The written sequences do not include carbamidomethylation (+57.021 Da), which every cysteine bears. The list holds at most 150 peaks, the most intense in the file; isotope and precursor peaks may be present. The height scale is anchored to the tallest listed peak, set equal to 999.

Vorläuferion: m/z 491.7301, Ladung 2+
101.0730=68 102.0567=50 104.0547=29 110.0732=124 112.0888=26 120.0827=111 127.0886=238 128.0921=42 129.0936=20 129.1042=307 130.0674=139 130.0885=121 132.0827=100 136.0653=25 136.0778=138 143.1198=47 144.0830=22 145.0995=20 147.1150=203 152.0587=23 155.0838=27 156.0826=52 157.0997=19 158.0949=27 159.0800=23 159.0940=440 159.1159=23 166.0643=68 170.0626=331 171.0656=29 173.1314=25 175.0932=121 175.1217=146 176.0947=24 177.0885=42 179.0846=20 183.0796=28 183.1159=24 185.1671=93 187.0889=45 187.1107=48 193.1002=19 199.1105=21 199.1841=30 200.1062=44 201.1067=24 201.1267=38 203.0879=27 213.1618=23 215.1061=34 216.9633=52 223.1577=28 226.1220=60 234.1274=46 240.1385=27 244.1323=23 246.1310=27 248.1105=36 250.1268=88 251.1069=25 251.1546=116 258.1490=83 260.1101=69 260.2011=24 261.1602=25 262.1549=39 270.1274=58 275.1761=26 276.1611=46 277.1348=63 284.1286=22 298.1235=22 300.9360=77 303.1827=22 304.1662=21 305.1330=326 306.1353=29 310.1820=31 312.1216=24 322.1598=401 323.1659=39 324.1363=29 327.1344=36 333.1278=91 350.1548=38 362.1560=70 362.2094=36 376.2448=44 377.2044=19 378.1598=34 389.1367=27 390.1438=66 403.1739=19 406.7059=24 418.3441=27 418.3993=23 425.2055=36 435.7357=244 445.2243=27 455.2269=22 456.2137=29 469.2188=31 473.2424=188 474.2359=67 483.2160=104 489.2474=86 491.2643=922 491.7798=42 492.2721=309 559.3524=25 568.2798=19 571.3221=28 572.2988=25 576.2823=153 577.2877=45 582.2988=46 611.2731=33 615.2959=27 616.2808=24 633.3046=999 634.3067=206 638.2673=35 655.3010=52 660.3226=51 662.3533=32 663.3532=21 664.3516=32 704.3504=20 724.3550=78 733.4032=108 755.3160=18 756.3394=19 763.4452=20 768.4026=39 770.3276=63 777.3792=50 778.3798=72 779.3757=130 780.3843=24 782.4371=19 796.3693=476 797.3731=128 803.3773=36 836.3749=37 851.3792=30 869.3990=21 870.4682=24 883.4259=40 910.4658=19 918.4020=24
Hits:
1. WYGSGQER: 0.99
Modifications: none
Chemical formula: C43H59N13O14
Calculated monoisotopic mass: 981.4304 Da
Mass error: +15.5 ppm
Explained intensity: 31%
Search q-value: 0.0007
Precursor neutral mass: 981.446 Da
Peak assignments:
633.3046: y6+
796.3693: y7+
159.0940: imm. W
322.1598: a2+
634.3067: y6+ iso1
576.2823: y5+
175.1217: y1+
136.0778: imm. Y
797.3731: y7+ iso1
483.2160: p-NH3++
489.2474: y4+
101.0730: imm. Q
102.0567: imm. E
577.2877: y5+ iso1
323.1659: a2+ iso1
350.1548: b2+
158.0949: y1-NH3+
615.2959: y6-H2O+
112.0888: imm. R-NH3
616.2808: y6-NH3+
304.1662: y2+

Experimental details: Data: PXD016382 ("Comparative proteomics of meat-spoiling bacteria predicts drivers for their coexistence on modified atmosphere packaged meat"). Conditions of this sample: material: bacterial cells; medium: meat simulation medium; time: exponential growth phase. The digest was prepared with trypsin. Fragmentation by HCD; spectra measured on Q Exactive HF-X.